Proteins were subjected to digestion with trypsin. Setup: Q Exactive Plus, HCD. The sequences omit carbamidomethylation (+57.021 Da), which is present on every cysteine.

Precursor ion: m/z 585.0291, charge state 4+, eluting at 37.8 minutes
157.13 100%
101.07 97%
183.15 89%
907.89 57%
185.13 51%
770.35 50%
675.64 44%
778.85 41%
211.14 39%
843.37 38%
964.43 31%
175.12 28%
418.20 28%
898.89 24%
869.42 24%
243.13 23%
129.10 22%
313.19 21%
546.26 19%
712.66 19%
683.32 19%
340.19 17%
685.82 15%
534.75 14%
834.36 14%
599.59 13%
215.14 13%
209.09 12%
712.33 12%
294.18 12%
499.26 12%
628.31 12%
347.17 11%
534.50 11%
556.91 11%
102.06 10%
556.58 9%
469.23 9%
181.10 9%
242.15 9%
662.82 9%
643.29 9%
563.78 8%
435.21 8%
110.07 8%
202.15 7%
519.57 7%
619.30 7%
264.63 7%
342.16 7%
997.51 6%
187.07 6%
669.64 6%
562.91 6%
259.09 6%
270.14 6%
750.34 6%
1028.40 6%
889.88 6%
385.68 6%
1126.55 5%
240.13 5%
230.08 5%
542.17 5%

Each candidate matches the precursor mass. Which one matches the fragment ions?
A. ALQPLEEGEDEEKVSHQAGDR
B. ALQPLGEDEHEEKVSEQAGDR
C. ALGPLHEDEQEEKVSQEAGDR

ALQPLEEGEDEEKVSHQAGDR, candidate A.

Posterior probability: 99%
Fragment matches:
- 157.13: a2
- 101.07: imm Q
- 183.15: internal PL-CO
- 907.89: y16^2
- 185.13: b2
- 770.35: y7
- 675.64: y18^3
- 778.85: y14^2
- 211.14: internal PL
- 843.37: y15^2
- 964.43: y17^2
- 175.12: y1
- 418.20: y4
- 898.89: y16-H2O^2
- 869.42: y8
- 243.13: internal LE
- 313.19: b3
- 546.26: y5
- 683.32: y6
- 340.19: internal PLE
- 685.82: y12^2
- 834.36: y15-H2O^2
- 215.14: internal LE-CO
- 499.26: y9^2
- 628.31: y11^2
- 347.17: y3
- 102.06: imm E
- 469.23: internal PLEE
- 242.15: internal LQ
- 643.29: y17^3
- 563.78: y10^2
- 435.21: y8^2
- 110.07: imm H
- 519.57: y14^3
- 619.30: y11-H2O^2
- 264.63: y5-H2O^2
- 342.16: y6^2
- 997.51: y9
- 187.07: internal EG
- 259.09: internal EE
- 750.34: y13^2
- 385.68: y7^2
- 1126.55: y10